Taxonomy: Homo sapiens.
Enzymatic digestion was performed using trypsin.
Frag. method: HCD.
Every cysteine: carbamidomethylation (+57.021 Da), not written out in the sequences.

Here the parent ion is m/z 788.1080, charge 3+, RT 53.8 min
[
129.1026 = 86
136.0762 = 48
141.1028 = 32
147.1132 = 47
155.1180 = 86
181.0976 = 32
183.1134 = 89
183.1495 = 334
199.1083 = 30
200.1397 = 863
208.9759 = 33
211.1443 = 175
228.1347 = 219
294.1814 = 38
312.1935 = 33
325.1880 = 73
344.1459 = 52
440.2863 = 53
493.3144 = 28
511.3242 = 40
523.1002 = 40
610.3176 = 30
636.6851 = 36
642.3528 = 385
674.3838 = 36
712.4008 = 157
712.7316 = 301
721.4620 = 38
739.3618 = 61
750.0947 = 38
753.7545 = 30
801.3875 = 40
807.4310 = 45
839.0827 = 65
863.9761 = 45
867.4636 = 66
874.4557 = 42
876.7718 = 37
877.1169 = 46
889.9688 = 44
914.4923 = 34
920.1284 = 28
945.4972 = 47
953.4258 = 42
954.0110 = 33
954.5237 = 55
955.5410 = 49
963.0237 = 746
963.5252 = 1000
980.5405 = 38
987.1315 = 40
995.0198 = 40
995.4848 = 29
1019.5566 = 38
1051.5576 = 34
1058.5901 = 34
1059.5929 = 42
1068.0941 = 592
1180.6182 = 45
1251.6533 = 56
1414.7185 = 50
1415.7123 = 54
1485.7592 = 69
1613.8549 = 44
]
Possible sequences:
1. NIPIPTLKAYAEALKENSYVK (confident)
Modified residues: none; Chemical formula: C109H176N26O32; Theoretical neutral mass: 2361.2944 Da; Mass error: +3.3 ppm; Intensity explained: 80%; Organism: Homo sapiens; Neutral mass: 2361.302 Da
Interpreted peaks: 129.1026 (y1-H2O) | 136.0762 (imm. Y) | 147.1132 (y1) | 181.0976 (PT-H2O internal) | 183.1495 (IP-CO internal) | 199.1083 (PT internal) | 200.1397 (a2) | 211.1443 (IP internal) | 228.1347 (b2) | 294.1814 (IPT-H2O internal) | 312.1935 (IPT internal) | 325.1880 (b3) | 440.2863 (PTLK internal) | 511.3242 (PTLKA internal) | 610.3176 (y5) | 674.3838 (PTLKAY internal) | 712.4008 (y19+++) | 712.7316 (y19+++ 13C) | 739.3618 (y6) | 750.0947 (y20+++) | 807.4310 (y14++) | 863.9761 (y15++) | 867.4636 (y7) | 914.4923 (y16++) | 954.0110 (y17-H2O++) | 954.5237 (y17-NH3++) | 963.0237 (y17++) | 963.5252 (y8-NH3) | 980.5405 (y8) | 1019.5566 (y18++) | 1059.5929 (y19-NH3++) | 1068.0941 (y19++) | 1180.6182 (y10) | 1251.6533 (y11) | 1414.7185 (y12) | 1415.7123 (y12 13C) | 1485.7592 (y13) | 1613.8549 (y14)